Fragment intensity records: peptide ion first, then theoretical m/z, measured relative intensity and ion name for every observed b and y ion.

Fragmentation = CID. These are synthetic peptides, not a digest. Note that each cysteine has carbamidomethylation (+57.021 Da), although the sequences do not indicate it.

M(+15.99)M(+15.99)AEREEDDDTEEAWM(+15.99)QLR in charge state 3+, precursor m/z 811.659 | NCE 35
288.203 (4)(y2+) 326.133 (7)(b5++) 375.192 (7)(y5++) 416.262 (25)(y3+) 455.176 (4)(b7++) 475.232 (7)(y7++) 495.158 (7)(b4+) 512.689 (11)(b8++)
539.753 (4)(y8++) 563.297 (43)(y4+) 570.203 (11)(b9++) 590.277 (7)(y9++) 627.716 (18)(b10++) 651.259 (7)(b5+) 678.240 (25)(b11++) 705.304 (14)(y11++)
742.761 (46)(b12++) 749.376 (100)(y5+) 762.817 (11)(y12++) 780.302 (43)(b6+) 820.413 (36)(y6+) 842.801 (50)(b14++) 891.860 (7)(y14++) 909.344 (11)(b7+)
935.841 (32)(b15++) 949.456 (39)(y7+) 969.910 (7)(y15++) 1009.358 (36)(b16++) 1024.371 (11)(b8+) 1034.432 (7)(y16++) 1069.950 (7)(y17++) 1073.388 (21)(b17++)
1078.499 (14)(y8+) 1129.930 (71)(b18++) 1139.398 (4)(b9+) 1143.468 (7)(y18++) 1179.546 (7)(y9+) 1254.425 (11)(b10+) 1355.473 (11)(b11+) 1484.515 (7)(b12+)
1684.595 (4)(b14+)

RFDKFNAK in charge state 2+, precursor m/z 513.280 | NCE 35
147.113 (1)(y1+) 218.150 (6)(y2+) 304.177 (1)(b2+) 332.193 (19)(y3+) 347.687 (2)(b5++) 361.695 (21)(y6++) 419.204 (100)(b3+) 435.229 (3)(y7++)
440.227 (5)(b7++) 479.261 (40)(y4+) 547.299 (6)(b4+) 607.356 (2)(y5+) 694.367 (5)(b5+) 722.383 (6)(y6+) 808.410 (4)(b6+) 879.447 (8)(b7+)

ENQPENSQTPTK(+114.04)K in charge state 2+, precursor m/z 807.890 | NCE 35
372.151 (6)(b3+) 389.251 (6)(y2+) 452.248 (2)(y7++) 469.204 (1)(b4+) 490.298 (3)(y3+) 587.351 (58)(y4+) 598.247 (1)(b5+) 622.318 (32)(y10++)
686.347 (5)(y11++) 688.399 (22)(y5+) 712.290 (4)(b6+) 734.837 (4)(b12++) 743.368 (5)(y12++) 799.322 (100)(b7+) 816.457 (2)(y6+) 903.489 (9)(y7+)
1017.532 (7)(y8+) 1028.428 (11)(b9+) 1226.528 (4)(b11+) 1243.628 (40)(y10+) 1468.666 (2)(b12+)

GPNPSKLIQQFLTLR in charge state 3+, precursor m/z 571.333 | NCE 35
175.119 (1)(y1+) 251.671 (3)(y4++) 269.124 (4)(b3+) 288.203 (4)(y2+) 325.205 (1)(y5++) 389.251 (18)(y3+) 404.240 (3)(b8++) 453.209 (7)(b5+)
468.269 (7)(b9++) 502.335 (28)(y4+) 509.806 (3)(y8++) 532.298 (12)(b10++) 581.304 (3)(b6+) 605.833 (7)(b11++) 630.395 (3)(y10++) 649.403 (25)(y5+)
662.375 (5)(b12++) 673.911 (4)(y11++) 694.388 (4)(b7+) 712.898 (3)(b13++) 722.438 (100)(y12++) 777.462 (22)(y6+) 779.459 (36)(y13++) 807.472 (10)(b8+)
905.520 (7)(y7+) 935.531 (4)(b9+)